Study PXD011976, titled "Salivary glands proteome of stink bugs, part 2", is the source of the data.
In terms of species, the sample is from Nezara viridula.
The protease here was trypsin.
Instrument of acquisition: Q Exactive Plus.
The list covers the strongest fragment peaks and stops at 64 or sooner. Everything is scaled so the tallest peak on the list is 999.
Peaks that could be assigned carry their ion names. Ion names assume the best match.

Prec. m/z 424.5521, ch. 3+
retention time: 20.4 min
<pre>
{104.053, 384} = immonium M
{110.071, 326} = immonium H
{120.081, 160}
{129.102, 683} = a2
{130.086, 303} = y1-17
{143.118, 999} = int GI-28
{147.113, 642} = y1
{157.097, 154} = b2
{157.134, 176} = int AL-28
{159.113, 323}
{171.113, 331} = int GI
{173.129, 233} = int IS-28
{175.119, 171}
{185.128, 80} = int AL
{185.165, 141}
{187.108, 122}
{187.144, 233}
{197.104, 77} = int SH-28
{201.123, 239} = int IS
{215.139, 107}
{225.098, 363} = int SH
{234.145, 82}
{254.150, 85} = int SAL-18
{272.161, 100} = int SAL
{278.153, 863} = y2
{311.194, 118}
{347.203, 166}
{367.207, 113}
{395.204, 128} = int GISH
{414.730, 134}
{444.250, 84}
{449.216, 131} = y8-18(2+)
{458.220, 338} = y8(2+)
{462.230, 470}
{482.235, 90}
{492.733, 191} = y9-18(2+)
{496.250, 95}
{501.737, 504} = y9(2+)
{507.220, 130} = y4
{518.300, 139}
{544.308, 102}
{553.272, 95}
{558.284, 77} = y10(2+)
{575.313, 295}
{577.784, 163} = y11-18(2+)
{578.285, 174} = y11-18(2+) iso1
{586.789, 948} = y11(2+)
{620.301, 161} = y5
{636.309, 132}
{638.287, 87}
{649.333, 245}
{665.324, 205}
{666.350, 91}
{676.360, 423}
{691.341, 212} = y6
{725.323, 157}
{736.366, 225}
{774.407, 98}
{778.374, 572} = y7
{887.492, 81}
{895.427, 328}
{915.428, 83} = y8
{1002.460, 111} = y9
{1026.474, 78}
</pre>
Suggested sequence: VGISHSALNDMK
Conf.: 0.99
Also possible: nothing close
Calculated monoisotopic mass: 1270.6340 Da
Mass error: +0.4 ppm
Cleavages seen: 10 of 11
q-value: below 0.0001
Species: Nezara viridula
Measured neutral mass: 1270.634 Da
Residues whose order the peaks leave open: N9-D10